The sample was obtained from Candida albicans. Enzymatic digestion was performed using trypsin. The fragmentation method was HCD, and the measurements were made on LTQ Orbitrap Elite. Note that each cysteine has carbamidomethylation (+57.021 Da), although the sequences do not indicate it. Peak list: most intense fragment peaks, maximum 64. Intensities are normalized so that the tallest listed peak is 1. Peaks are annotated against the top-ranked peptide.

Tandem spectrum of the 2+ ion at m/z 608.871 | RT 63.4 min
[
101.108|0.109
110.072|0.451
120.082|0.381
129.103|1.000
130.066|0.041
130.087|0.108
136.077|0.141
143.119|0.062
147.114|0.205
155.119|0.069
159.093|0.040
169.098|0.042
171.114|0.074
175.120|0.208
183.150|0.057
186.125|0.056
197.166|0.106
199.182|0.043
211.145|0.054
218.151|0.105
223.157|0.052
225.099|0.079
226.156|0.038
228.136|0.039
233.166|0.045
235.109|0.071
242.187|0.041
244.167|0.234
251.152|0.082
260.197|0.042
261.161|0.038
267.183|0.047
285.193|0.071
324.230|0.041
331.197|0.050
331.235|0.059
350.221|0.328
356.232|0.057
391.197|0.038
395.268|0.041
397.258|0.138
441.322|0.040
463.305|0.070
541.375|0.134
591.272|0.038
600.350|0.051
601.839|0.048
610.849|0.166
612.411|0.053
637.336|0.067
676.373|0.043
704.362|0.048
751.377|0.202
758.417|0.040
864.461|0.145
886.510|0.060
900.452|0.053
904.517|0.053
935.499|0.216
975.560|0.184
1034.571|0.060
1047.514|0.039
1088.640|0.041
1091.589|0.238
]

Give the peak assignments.
147.114 → y1 +K
218.151 → y2 +A
331.235 → y3 +L
541.375 → y5 +PL
612.411 → y6 +A
904.517 → y8 +YE
975.560 → y9 +A
1088.640 → y10 +I
242.187 → b2 +KI
676.373 → b6
886.510 → b8 +PL
129.103 → y1-H2O
130.087 → y1-NH3
101.108 → a1
136.077 → imm Y

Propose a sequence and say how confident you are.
{"KIAYEAPLLAK": "99%"}

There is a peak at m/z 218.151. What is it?
Peak m/z 218.151 -> y2: the last 2 residues (AK), charge 1+.

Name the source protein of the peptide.
Small ribosomal subunit protein mS35 (CAALFM_C103280WA, Q5AI30), residues 135 to 145.